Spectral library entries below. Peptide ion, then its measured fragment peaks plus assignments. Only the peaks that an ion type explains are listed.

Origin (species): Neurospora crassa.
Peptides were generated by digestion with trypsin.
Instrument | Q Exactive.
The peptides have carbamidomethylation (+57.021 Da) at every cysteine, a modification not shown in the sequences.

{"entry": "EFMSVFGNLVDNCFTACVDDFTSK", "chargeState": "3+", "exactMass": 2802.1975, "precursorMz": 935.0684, "masses": [1290.579, 1143.499, 1042.454, 1025.477, 1007.473, 971.413, 811.386, 712.316, 597.289, 594.262, 576.247, 495.194, 490.160, 482.262, 479.181, 477.179, 464.251, 432.225, 408.162, 390.150, 390.107, 384.226, 375.134, 335.193, 319.141, 285.157, 277.119, 275.081, 260.108, 259.108, 249.124, 247.145, 234.145, 232.113, 232.077, 230.078, 228.135, 219.081, 216.134, 215.104, 213.161, 201.070, 187.109, 185.165, 173.093, 172.072, 169.098, 159.114, 147.113, 133.043, 130.087, 129.103, 120.081, 104.053], "heights": [89, 275, 320, 73, 72, 355, 248, 352, 259, 52, 130, 47, 87, 255, 49, 202, 53, 96, 74, 159, 86, 49, 51, 271, 198, 145, 455, 49, 88, 116, 472, 49, 260, 156, 72, 98, 68, 70, 67, 62, 128, 253, 49, 160, 47, 102, 82, 48, 200, 245, 59, 164, 1000, 237], "label": ["y11", "y10", "y9", "b9", "b9-H2O", "y8", "y7", "y6", "y5", "b5", "b5-H2O", "b4", "internal-CVDD", "y4", "internal-DDFT", "b4-H2O", "y4-H2O", "internal-FGNL", "b3", "b3-H2O", "internal-DNC", "internal-GNLV", "internal-CVD", "y3", "internal-FGN", "internal-GNL", "b2", "internal-NC", "internal-CV", "b2-H2O", "a2", "internal-VF", "y2", "internal-CV-CO", "internal-AC", "internal-DN", "internal-NL", "internal-MS", "y2-H2O", "internal-VD", "internal-LV", "internal-MS-H2O", "internal-SV", "internal-LV-CO", "internal-TA", "internal-GN", "internal-SV-H2O", "internal-SV-CO", "y1", "imm(C(cam))", "y1-NH3", "y1-H2O", "imm(F)", "imm(M)"]}
Assignment confidence: near certain

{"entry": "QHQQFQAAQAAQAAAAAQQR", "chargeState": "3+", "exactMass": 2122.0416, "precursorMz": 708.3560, "masses": [1056.543, 985.519, 939.451, 922.419, 914.482, 897.445, 868.399, 851.379, 797.367, 786.424, 780.348, 715.387, 698.357, 669.307, 652.294, 644.350, 573.313, 569.772, 561.266, 534.255, 522.243, 505.215, 502.277, 470.224, 461.215, 434.707, 431.238, 426.195, 425.703, 414.210, 399.192, 394.181, 377.157, 342.178, 303.176, 286.152, 276.135, 271.141, 266.125, 249.098, 248.115, 200.104, 175.120, 158.093, 143.082, 120.081, 115.087, 110.072, 101.072], "heights": [169, 280, 274, 130, 497, 159, 166, 189, 138, 815, 211, 1000, 233, 182, 141, 831, 565, 174, 271, 168, 65, 161, 281, 185, 137, 243, 167, 245, 168, 72, 167, 129, 120, 127, 153, 181, 135, 545, 109, 144, 110, 621, 660, 131, 291, 238, 187, 130, 585], "label": ["y11", "y10", "b8", "b8-NH3", "y9", "y9-NH3", "b7", "b7-NH3", "b6", "y8", "b6-NH3", "y7", "y7-NH3", "b5", "b5-NH3", "y6", "y5", "b10^2", "b10-NH3^2", "b9^2", "b4", "b4-NH3", "y4", "b8^2", "b8-H2O^2", "b7^2", "y3", "b7-NH3^2", "b7-H2O^2", "y3-NH3", "b6^2", "b3", "b3-NH3", "internal-AAQA", "y2", "y2-NH3", "internal-QF", "internal-QAA", "b2", "b2-NH3", "b2-H2O", "internal-QA", "y1", "y1-NH3", "internal-AA", "imm(F)", "internal-AA-CO", "imm(H)", "a1"]}
Assignment confidence: near certain

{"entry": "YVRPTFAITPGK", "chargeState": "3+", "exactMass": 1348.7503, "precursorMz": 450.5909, "masses": [835.443, 764.411, 736.415, 617.338, 515.325, 419.240, 402.235, 384.222, 369.215, 301.188, 283.177, 235.145, 204.135, 186.124, 147.113, 136.076, 130.087, 129.103, 120.081, 112.088], "heights": [156, 202, 205, 232, 44, 156, 267, 65, 46, 1000, 62, 145, 385, 166, 352, 952, 244, 908, 999, 32], "label": ["b7", "b6", "a6", "b5", "y5", "b3", "y4", "y4-H2O", "internal-ITPG", "y3", "y3-H2O", "a2", "y2", "y2-H2O", "y1", "imm(Y)", "y1-NH3", "y1-H2O", "imm(F)", "imm(R-NH3)"]}
Assignment confidence: near certain

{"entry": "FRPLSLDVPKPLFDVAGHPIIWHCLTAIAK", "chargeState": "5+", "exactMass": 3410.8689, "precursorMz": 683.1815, "masses": [1422.809, 1212.647, 1153.671, 1099.576, 1025.027, 951.506, 928.528, 927.518, 927.014, 913.495, 844.458, 829.458, 813.456, 776.436, 714.425, 711.902, 698.391, 664.032, 647.362, 625.861, 616.404, 606.832, 601.346, 583.341, 572.309, 550.289, 526.289, 514.312, 503.323, 473.241, 464.765, 457.252, 446.207, 415.233, 402.269, 365.192, 358.213, 331.235, 324.228, 324.145, 304.178, 287.151, 266.124, 226.156, 218.151, 211.145, 201.124, 200.140, 195.088, 183.150, 167.093, 159.092, 147.113, 133.043, 130.087, 129.103, 120.081, 110.072], "heights": [66, 45, 72, 76, 39, 48, 383, 49, 37, 95, 35, 1000, 156, 176, 39, 165, 69, 46, 39, 31, 80, 72, 75, 41, 32, 34, 69, 30, 79, 161, 29, 70, 42, 51, 31, 29, 49, 66, 57, 31, 108, 143, 52, 483, 187, 350, 39, 40, 62, 392, 75, 90, 177, 66, 178, 613, 132, 742], "label": ["y12", "y10", "b10", "y9", "y18^2", "y17^2", "b8", "b17^2 13C", "b17^2", "y8", "y15^2", "b7", "b14^2", "y7", "b6", "y12^2", "internal-PKPLFD", "b18^3", "internal-PIIWH", "b11^2", "y6", "y10^2", "b5", "b5-H2O", "internal-PLFDV", "y9^2", "internal-PLSLD", "b4", "y5", "internal-PLFD", "b8^2", "y8^2", "internal-CLTA", "b7^2", "y4", "internal-VAGH", "internal-PLF", "y3", "internal-PII", "internal-WH", "b2", "b2-NH3", "internal-AGH", "internal-PK", "y2", "internal-PL", "y2-NH3", "y2-H2O", "internal-GH", "internal-PL-CO", "internal-GH-CO", "imm(W)", "y1", "imm(C(cam))", "y1-NH3", "y1-H2O", "imm(F)", "imm(H)"]}
Assignment confidence: near certain

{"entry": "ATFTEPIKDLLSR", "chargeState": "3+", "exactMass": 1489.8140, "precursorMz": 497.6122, "masses": [1070.607, 941.581, 844.523, 731.443, 659.872, 603.348, 586.335, 526.810, 488.322, 471.295, 375.235, 366.225, 339.238, 262.151, 249.125, 245.127, 231.115, 229.118, 221.129, 211.146, 201.124, 183.150, 183.114, 175.120, 173.093, 158.093, 155.082, 145.097, 120.081, 102.056], "heights": [12, 156, 37, 146, 10, 113, 22, 64, 88, 121, 24, 25, 11, 32, 59, 27, 102, 37, 100, 41, 127, 104, 24, 108, 62, 10, 22, 123, 1000, 28], "label": ["y9", "y8", "y7", "y6", "y11^2", "y5", "y10^2", "y9-H2O^2", "y4", "y8^2", "y3", "y6^2", "internal-PIK", "y2", "internal-TF", "y2-NH3", "internal-TF-H2O", "internal-DL", "internal-TF-CO", "internal-PI", "internal-LS", "internal-PI-CO", "internal-LS-H2O", "y1", "b2", "y1-NH3", "b2-H2O", "a2", "imm(F)", "imm(E)"]}
Assignment confidence: near certain